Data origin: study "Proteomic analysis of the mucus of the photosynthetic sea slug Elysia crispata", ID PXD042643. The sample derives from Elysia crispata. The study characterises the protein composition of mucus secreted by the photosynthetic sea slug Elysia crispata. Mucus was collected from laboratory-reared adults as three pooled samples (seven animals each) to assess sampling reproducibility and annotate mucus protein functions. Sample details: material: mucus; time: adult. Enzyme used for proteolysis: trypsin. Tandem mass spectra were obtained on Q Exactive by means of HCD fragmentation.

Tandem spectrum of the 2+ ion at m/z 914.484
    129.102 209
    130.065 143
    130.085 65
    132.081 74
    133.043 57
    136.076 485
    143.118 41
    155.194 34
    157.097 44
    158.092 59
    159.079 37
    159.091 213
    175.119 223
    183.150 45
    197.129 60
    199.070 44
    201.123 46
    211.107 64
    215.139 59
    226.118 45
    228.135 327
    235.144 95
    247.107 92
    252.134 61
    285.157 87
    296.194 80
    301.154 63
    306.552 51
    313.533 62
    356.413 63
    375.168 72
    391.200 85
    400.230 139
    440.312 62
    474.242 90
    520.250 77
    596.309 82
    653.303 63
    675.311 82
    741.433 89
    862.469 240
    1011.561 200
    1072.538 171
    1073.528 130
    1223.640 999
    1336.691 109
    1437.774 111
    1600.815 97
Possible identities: {"VQYTLPDGNVVEIGPAR": 0.90}
Molecular formula: C81H130N22O26 | Cleavages seen: 7 of 16 | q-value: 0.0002 | Protein: Uncharacterized protein (RRG08_004591, A0AAE1AL30)
Annotation:
175.119	y1
400.230	y4
741.433	y7
1011.561	y10
1223.640	y12
1437.774	y14
228.135	b2
391.200	b3
158.092	y1-NH3
211.107	b2-NH3
197.129	internal-TL-H2O
215.139	internal-TL
226.118	internal-GPA
136.076	imm. Y